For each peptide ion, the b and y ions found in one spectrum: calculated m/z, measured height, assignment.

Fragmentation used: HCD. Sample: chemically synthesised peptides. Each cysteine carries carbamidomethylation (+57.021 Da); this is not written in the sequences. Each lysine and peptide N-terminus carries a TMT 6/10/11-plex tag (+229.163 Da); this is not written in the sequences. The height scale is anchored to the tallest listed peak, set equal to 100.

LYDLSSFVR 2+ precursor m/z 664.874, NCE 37
175.119  71% (y1)
274.187  6% (y2)
343.254  36% (b1)
421.256  4% (y3)
506.318  13% (b2)
508.288  6% (y4)
595.320  9% (y5)
621.345  91% (b3)
708.404  100% (y6)
734.429  20% (b4)
821.461  21% (b5)
823.431  18% (y7)
908.493  43% (b6)
986.494  47% (y8)
1055.561  24% (b7)

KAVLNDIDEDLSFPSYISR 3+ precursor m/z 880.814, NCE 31
175.119  4% (y1)
262.151  4% (y2)
294.218  2% (b1++)
329.736  5% (b2++)
361.695  5% (y6++)
375.235  3% (y3)
379.270  16% (b3++)
435.229  2% (y7++)
435.812  13% (b4++)
492.834  12% (b5++)
538.298  2% (y4)
550.347  100% (b6++)
587.428  2% (b1)
606.889  30% (b7++)
625.330  5% (y5)
664.403  55% (b8++)
722.383  51% (y6)
728.924  21% (b9++)
757.534  4% (b3)
786.438  88% (b10++)
842.980  33% (b11++)
869.452  24% (y7)
870.618  2% (b4)
886.496  25% (b12++)
956.484  42% (y8)
960.030  9% (b13++)
984.661  2% (b5)
1069.568  25% (y9)
1099.688  7% (b6)
1133.604  1% (b16++)
1184.595  16% (y10)
1190.146  1% (b17++)
1212.772  3% (b7)
1233.662  3% (b18++)
1313.637  17% (y11)
1327.799  2% (b8)
1428.664  22% (y12)
1456.841  1% (b9)
1541.748  9% (y13)
1571.868  2% (b10)
1656.775  2% (y14)
1770.818  2% (y15)
1883.902  2% (y16)

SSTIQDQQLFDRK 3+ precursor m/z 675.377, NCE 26
266.692  93% (y2++)
317.202  8% (b1)
324.206  2% (y3++)
376.276  8% (y1)
397.740  2% (y4++)
404.234  4% (b2)
454.282  2% (y5++)
505.282  11% (b3)
532.377  5% (y2)
582.340  100% (y7++)
618.366  14% (b4)
639.854  3% (y8++)
703.883  6% (y9++)
746.425  14% (b5)
760.425  4% (y10++)
810.949  6% (y11++)
824.928  4% (b12++)
854.465  10% (y12++)
861.452  63% (b6)
907.556  2% (y5)
989.510  7% (b7)
1117.569  4% (b8)
1492.748  19% (b11)